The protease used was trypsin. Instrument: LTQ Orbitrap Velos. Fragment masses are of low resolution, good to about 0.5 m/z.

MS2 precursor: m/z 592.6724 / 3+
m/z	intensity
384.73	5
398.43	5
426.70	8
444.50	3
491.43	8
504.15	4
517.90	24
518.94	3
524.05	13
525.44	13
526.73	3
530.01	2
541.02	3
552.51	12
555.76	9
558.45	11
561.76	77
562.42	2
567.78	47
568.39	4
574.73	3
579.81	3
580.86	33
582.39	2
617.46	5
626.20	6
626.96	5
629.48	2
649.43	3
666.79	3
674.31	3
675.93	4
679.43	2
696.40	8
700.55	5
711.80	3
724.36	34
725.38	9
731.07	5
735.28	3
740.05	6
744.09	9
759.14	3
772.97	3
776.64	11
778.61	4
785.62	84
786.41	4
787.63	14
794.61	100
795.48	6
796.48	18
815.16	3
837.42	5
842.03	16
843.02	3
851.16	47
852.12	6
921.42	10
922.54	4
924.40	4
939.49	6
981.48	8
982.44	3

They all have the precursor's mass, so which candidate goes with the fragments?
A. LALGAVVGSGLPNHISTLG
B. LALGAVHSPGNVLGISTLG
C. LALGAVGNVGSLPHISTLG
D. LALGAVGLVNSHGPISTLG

Answer: C

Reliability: firm
Annotated peaks:
  724.36 y7
  837.42 y8
  981.48 y10
  491.43 y10²⁺
  675.93 y14²⁺
  796.48 y17²⁺
  525.44 b6
  582.39 b7
  696.40 b8
  426.70 b10²⁺
  939.49 b11
  744.09 b16²⁺
  794.61 b17²⁺
  851.16 b18²⁺
  787.63 y17-H2O²⁺
  921.42 b11-H2O
  517.90 b12-H2O²⁺
  785.62 b17-H2O²⁺
  842.03 b18-H2O²⁺
  725.38 y7 iso1
  982.44 y10 iso1